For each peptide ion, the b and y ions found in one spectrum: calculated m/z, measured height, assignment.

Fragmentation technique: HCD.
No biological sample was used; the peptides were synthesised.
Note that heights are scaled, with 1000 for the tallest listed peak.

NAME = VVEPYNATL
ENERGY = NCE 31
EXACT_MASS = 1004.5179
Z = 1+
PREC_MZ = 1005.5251
peak_mz              RelativeIntensity    label
199.144              270                  b2
233.150              70                   y2
328.187              110                  b3
425.239              90                   b4
588.303              60                   b5
678.346              1000                 y6
702.346              100                  b6
773.383              170                  b7
807.388              100                  y7
END

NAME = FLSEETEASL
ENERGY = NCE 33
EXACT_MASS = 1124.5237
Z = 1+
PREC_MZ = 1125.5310
peak_mz              RelativeIntensity    label
132.102              60                   y1
219.134              200                  y2
261.160              1000                 b2
290.171              100                  y3
348.192              590                  b3
477.234              320                  b4
520.261              80                   y5
606.277              300                  b5
649.304              50                   y6
707.325              170                  b6
836.367              110                  b7
907.404              60                   b8
END

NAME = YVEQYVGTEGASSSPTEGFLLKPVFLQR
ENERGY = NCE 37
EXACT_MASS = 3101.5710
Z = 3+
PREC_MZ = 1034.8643
peak_mz              RelativeIntensity    label
175.119              150                  y1
263.139              380                  b2
303.178              50                   y2
392.182              140                  b3
416.262              50                   y3
520.240              140                  b4
563.330              120                  y4
659.406              20                   y11(2+)
662.398              30                   y5
683.304              80                   b5
723.927              20                   y12(2+)
759.451              1000                 y6
782.372              20                   b6
822.977              120                  y14(2+)
866.493              50                   y15(2+)
887.546              390                  y7
910.009              20                   y16(2+)
953.525              30                   y17(2+)
1000.630             250                  y8
1017.555             40                   y19(2+)
1113.714             160                  y9
1161.110             30                   y22(2+)
1260.783             60                   y10
1317.804             220                  y11
1446.847             60                   y12
1547.894             40                   y13
1644.947             270                  y14
1731.979             50                   y15
1819.011             20                   y16
1906.043             40                   y17
END

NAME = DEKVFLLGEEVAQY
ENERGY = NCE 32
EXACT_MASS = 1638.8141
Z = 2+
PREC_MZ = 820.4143
peak_mz              RelativeIntensity    label
182.081              471                  y1
245.077              129                  b2
310.140              800                  y2
373.172              257                  b3
381.177              314                  y3
423.242              29                   b7(2+)
451.753              57                   b8(2+)
472.240              657                  b4
480.245              57                   y4
516.274              200                  b9(2+)
580.795              214                  b10(2+)
609.288              57                   y5
619.309              486                  b5
630.330              57                   b11(2+)
732.393              686                  b6
795.352              29                   y7
845.477              914                  b7
902.498              186                  b8
908.436              57                   y8
1021.520             29                   y9
1031.541             400                  b9
1160.583             1000                 b10
1259.652             243                  b11
1330.689             186                  b12
END

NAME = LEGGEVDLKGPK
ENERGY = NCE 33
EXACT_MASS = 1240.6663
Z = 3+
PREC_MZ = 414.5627
peak_mz              RelativeIntensity    label
147.113              70                   y1
243.134              210                  b2
244.166              160                  y2
271.687              90                   y5(2+)
300.155              10                   b3
301.187              750                  y3
329.200              30                   y6(2+)
378.734              160                  y7(2+)
429.282              270                  y4
443.256              40                   y8(2+)
471.766              130                  y9(2+)
500.277              250                  y10(2+)
542.366              370                  y5
564.798              30                   y11(2+)
657.393              1000                 y6
756.461              580                  y7
885.504              80                   y8
942.525              60                   y9
999.547              30                   y10
END

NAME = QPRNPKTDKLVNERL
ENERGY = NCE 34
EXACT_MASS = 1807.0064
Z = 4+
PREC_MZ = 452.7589
peak_mz              RelativeIntensity    label
132.102              30                   y1
226.119              80                   b2
288.203              100                  y2
315.682              20                   y5(2+)
382.220              140                  b3
405.907              30                   y10(3+)
411.733              20                   b7(2+)
417.246              190                  y3
436.272              70                   y7(2+)
438.258              50                   y11(3+)
469.246              90                   b8(2+)
493.785              20                   y8(2+)
496.263              80                   b4
531.289              1000                 y4
533.294              120                  b9(2+)
544.309              150                  y9(2+)
560.657              90                   y14(3+)
589.836              30                   b10(2+)
593.315              70                   b5
608.356              40                   y10(2+)
630.357              680                  y5
656.883              20                   y11(2+)
721.410              20                   b6
743.441              180                  y6
871.536              30                   y7
937.485              30                   b8
986.563              20                   y8
END

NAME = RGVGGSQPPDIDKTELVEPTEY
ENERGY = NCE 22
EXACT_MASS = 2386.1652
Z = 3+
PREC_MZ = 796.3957
peak_mz              RelativeIntensity    label
182.081              174                  y1
311.124              87                   y2
412.171              43                   y3
509.224              739                  y4
638.267              261                  y5
642.332              565                  b7
739.385              87                   b8
769.384              87                   b15(2+)
825.926              130                  b16(2+)
873.428              130                  y15(2+)
875.460              609                  b17(2+)
939.981              1000                 b18(2+)
951.464              43                   b10
1039.032             217                  b20(2+)
1064.548             87                   b11
1103.553             174                  b21(2+)
1179.575             43                   b12
END

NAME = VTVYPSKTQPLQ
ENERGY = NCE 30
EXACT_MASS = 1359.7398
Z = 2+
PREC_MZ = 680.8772
peak_mz              RelativeIntensity    label
147.076              510                  y1
201.123              260                  b2
260.160              90                   y2
300.192              110                  b3
357.213              230                  y3
449.753              250                  y8(2+)
463.255              40                   b4
485.272              40                   y4
531.285              100                  y9(2+)
551.301              20                   b10(2+)
580.819              30                   y10(2+)
586.320              30                   y5
714.414              40                   y6
801.446              60                   y7
876.483              20                   b8
898.499              1000                 y8
1004.541             100                  b9
1061.563             260                  y9
1160.631             60                   y10
1214.678             40                   b11
END

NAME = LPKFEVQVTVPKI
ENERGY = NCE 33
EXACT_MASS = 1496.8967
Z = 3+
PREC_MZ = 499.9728
peak_mz              RelativeIntensity    label
132.102              20                   y1
211.144              30                   b2
260.197              100                  y2
308.179              10                   b5(2+)
339.239              40                   b3
357.250              1000                 y3
357.713              40                   b6(2+)
421.742              50                   b7(2+)
456.318              90                   y4
486.307              20                   b4
557.366              140                  y5
615.350              80                   b5
644.387              20                   y11(2+)
656.434              100                  y6
692.914              40                   y12(2+)
714.419              90                   b6
784.493              20                   y7
842.477              80                   b7
1159.672             20                   y10
END

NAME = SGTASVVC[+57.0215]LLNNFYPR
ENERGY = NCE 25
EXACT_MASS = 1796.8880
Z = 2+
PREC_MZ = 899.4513
peak_mz              RelativeIntensity    label
175.119              80                   y1
246.108              70                   b3
272.172              880                  y2
317.146              70                   b4
404.178              120                  b5
435.235              370                  y3
503.246              180                  b6
582.303              140                  y4
602.314              170                  b7
648.332              30                   y10(2+)
696.346              190                  y5
762.345              100                  b8
810.389              580                  y6
875.429              80                   b9
923.473              480                  y7
988.513              100                  b10
1036.557             310                  y8
1102.556             30                   b11
1196.588             1000                 y9
1216.599             30                   b12
1295.656             980                  y10
1363.667             100                  b13
1394.725             220                  y11
1481.757             220                  y12
1526.731             40                   b14
END

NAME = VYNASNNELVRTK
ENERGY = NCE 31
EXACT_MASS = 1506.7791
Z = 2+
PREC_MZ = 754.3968
peak_mz              RelativeIntensity    label
147.113              100                  y1
248.160              150                  y2
263.139              650                  b2
377.182              650                  b3
404.262              600                  y3
448.219              200                  b4
503.330              300                  y4
530.791              150                  y9(2+)
566.309              200                  y10(2+)
616.414              250                  y5
623.331              1000                 y11(2+)
704.863              800                  y12(2+)
859.500              300                  y7
892.380              50                   b8
973.543              450                  y8
1060.575             1000                 y9
1131.612             550                  y10
1245.655             850                  y11
1260.633             100                  b11
END